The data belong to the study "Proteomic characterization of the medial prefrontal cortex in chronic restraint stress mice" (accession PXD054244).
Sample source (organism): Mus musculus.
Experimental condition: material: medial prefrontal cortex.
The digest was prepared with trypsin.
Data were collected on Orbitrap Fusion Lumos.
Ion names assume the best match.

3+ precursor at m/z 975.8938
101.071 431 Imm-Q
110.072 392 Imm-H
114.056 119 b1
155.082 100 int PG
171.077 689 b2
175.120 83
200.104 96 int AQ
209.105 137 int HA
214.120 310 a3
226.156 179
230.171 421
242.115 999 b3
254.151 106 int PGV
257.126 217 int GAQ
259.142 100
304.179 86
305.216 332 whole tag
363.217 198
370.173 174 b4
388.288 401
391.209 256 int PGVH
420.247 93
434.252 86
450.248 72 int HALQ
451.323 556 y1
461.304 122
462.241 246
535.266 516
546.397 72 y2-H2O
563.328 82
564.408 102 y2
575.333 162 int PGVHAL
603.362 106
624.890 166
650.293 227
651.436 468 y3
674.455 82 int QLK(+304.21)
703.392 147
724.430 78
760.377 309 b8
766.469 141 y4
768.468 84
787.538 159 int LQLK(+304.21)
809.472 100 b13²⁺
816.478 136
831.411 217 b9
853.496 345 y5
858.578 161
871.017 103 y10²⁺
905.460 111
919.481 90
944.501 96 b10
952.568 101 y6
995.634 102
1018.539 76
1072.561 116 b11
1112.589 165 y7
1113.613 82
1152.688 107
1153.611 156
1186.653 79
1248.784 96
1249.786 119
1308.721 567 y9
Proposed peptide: (+42.01)-AGAQPGVHALQLK(+304.21)PVC(+57.02)VSDSLK(+304.21) - high
PTMs: acetylation on the N-terminus, a TMTpro tag on K13, carbamidomethylation on C16 and a TMTpro tag on K22; Chemical formula: C117[13C]14H219N31[15N]4O37S; Calculated monoisotopic mass: 2924.6403 Da; Precursor error: +6.6 ppm; Intensity explained: 64%; Taxon: Mus musculus; Precursor neutral mass: 2924.660 Da